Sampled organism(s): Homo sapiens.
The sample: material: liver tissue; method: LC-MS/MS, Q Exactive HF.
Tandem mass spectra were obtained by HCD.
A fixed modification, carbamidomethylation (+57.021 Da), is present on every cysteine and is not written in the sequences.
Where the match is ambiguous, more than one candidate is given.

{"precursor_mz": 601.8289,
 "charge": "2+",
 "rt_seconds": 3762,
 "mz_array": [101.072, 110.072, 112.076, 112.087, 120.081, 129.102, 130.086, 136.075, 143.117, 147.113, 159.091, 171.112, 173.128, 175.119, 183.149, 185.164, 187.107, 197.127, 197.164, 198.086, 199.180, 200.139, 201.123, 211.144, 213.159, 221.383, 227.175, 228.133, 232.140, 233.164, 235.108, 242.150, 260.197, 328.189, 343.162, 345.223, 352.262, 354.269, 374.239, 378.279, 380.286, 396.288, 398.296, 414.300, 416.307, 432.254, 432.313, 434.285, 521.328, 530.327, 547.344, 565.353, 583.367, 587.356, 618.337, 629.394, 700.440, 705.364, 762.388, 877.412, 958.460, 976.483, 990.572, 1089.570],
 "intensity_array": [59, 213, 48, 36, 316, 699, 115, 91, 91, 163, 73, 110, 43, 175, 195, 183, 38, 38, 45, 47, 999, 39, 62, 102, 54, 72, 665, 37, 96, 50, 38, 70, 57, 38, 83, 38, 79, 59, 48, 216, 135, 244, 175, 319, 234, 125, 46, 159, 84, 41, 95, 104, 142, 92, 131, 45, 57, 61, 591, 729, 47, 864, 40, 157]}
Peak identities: 175.119 (y(1)); 232.140 (y(2)); 345.223 (y(3)); 432.254 (y(4)); 618.337 (y(5)); 705.364 (y(6)); 762.388 (y(7)); 877.412 (y(8)); 976.483 (y(9)); 1089.570 (y(10)); 227.175 (b(2)); 958.460 (y(9)-18); 199.180 (a(2)); 143.117 (internal IG-28); 171.112 (internal IG); 173.128 (internal SI-28); 185.164 (internal LV-28); 201.123 (internal SI); 213.159 (internal LV); 328.189 (internal LVD); 112.087 (Imm-R-17); 159.091 (Imm-W)
First choice: LLVDGSWSIGR
Certainty: 65%
Other possibilities: ILVDGSWSIGR (prob. 35%)